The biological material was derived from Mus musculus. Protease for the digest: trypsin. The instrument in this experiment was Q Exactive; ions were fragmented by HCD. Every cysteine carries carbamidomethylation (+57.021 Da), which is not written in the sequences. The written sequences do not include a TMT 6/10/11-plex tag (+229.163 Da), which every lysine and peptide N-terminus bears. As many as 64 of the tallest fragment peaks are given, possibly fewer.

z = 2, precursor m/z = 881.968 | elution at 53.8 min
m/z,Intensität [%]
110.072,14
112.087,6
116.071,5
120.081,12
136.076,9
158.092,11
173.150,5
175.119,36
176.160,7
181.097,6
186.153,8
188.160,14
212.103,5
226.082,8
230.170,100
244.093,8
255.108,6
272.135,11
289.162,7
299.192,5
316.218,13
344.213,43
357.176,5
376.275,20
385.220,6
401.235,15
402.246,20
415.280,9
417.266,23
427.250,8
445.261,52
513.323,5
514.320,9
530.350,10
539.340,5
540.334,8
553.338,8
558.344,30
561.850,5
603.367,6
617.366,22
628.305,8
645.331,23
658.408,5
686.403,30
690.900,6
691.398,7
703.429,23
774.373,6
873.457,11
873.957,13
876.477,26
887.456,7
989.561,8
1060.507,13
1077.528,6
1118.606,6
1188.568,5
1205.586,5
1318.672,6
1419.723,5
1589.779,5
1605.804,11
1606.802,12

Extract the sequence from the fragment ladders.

The precursor appears at m/z 881.968 with charge 2+; its neutral mass is 1761.921 Da.

Series: y; read from: C-terminus; start: water plus a proton (19.018):
y1 175.119: +156.101 = R
y2 289.162: +114.043 = N
y3 402.246: +113.084 = L/I
y5 645.331: +243.085 = a gap (could be D + Q, or E + N, or G + W, in either order)
y6 774.373: +129.042 = E
y7 887.456: +113.083 = L/I
y8 1077.528: +190.072 = W(+3.99)
y9 1205.586: +128.058 = Q
y10 1318.672: +113.086 = L/I
y11 1419.723: +101.051 = T
The whole peptide (MH+) lies 343.21 above the last y ion, matching N with the terminal +229.16

b series | from N-terminus | start H+ (1.007):
b1 344.213: +343.206 = N with the terminal +229.16
b2 445.261: +101.048 = T
b3 558.344: +113.083 = L/I
b4 686.403: +128.059 = Q
b5 876.477: +190.074 = W(+3.99)
b6 989.561: +113.084 = L/I
b7 1118.606: +129.045 = E

The steps fix NTLQW[Trp->Kynurenin]LE[gap 243.085]LNR, where a mass stands for residues that they leave open. Each L may be isoleucine.

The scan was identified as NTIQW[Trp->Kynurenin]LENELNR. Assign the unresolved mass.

The gap of 243.085 is NE, calculated 243.086.
The peptide's calculated mass is 1761.921 Da.

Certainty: good, 90%
Identified fragments:
mz,ion
175.119,y1
289.162,y2
402.246,y3
645.331,y5
774.373,y6
887.456,y7
1077.528,y8
1205.586,y9
1318.672,y10
1419.723,y11
344.213,b1
445.261,b2
558.344,b3
686.403,b4
876.477,b5
989.561,b6
1118.606,b7
158.092,y1-NH3
272.135,y2-NH3
385.220,y3-NH3
628.305,y5-NH3
1060.507,y8-NH3
1188.568,y9-NH3
427.250,b2-H2O
540.334,b3-H2O
316.218,a1
417.266,a2
530.350,a3
658.408,a4
873.457,precursor-NH3 2+
226.082,EN-H2O internal
244.093,EN internal
357.176,LEN internal
112.087,imm R-NH3
230.170,tag ion
873.957,precursor-NH3 2+ isotope